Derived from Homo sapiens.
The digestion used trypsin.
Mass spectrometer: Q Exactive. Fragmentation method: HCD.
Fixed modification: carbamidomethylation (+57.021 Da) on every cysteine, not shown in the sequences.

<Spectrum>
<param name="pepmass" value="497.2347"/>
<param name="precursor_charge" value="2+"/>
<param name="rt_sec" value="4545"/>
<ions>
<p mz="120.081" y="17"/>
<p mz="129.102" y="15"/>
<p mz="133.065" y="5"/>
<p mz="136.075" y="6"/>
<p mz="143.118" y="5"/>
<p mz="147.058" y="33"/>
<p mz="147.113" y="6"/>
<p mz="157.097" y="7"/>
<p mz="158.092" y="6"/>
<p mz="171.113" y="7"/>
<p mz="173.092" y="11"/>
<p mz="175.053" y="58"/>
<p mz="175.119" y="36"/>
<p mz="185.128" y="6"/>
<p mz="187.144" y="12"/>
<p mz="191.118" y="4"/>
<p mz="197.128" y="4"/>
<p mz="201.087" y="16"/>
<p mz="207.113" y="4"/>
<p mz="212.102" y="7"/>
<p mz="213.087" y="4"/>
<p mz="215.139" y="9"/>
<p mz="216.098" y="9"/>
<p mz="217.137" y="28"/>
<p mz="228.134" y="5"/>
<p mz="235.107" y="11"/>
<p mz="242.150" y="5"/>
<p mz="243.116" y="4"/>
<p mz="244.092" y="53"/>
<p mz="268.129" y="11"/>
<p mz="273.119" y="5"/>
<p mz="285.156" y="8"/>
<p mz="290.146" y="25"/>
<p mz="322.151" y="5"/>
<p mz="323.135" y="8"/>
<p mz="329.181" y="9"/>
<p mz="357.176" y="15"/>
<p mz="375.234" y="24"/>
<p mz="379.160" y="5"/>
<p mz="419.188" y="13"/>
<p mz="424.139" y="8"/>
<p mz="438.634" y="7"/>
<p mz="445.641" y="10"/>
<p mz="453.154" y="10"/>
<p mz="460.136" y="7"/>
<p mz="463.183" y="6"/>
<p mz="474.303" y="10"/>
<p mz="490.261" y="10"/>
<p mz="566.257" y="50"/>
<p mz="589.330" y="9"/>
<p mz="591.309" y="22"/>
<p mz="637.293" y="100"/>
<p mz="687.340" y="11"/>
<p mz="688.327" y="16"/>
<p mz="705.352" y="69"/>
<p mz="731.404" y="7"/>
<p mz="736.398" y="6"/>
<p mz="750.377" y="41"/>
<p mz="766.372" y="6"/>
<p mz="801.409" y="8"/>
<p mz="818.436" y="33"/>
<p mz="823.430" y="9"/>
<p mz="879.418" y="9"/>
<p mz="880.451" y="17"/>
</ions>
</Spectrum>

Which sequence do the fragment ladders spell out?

Since the precursor at m/z 497.2347 has charge 2+, its neutral mass is 992.455 Da.

y ladder as read from the C-terminus, with water plus a proton (19.018) as the base:
y1 175.119: +156.101 = R
y2 290.146: +115.027 = D
y3 419.188: +129.042 = E
y4 566.257: +147.069 = F
y5 637.293: +71.036 = A
y6 750.377: +113.084 = L/I
y7 879.418: +129.041 = E
From the last y ion to the intact peptide (MH+): 114.04 = a mass that would fit N, or G + G

Here is the b series, read from the N-terminus and starting from a proton (1.007):
b2 244.092: +243.085 = a gap, perhaps D + Q, or E + N, or G + W
b3 357.176: +113.084 = L/I

These singly charged ions give only part of the sequence: <gap 114.04>ELAFEDR. L stands for leucine or isoleucine, which have the same mass.

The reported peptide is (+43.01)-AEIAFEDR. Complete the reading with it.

The gap of 114.04 is (+43.01)-A, calculated 114.043.
The whole peptide comes to 992.456 Da, against 992.455 measured.

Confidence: 90%
Fragment ions: 175.119: y1, 290.146: y2, 419.188: y3, 566.257: y4, 637.293: y5, 750.377: y6, 879.418: y7, 244.092: b2, 357.176: b3, 158.092: y1-NH3, 273.119: y2-NH3, 216.098: a2, 329.181: a3, 463.183: internal AFED, 120.081: immonium F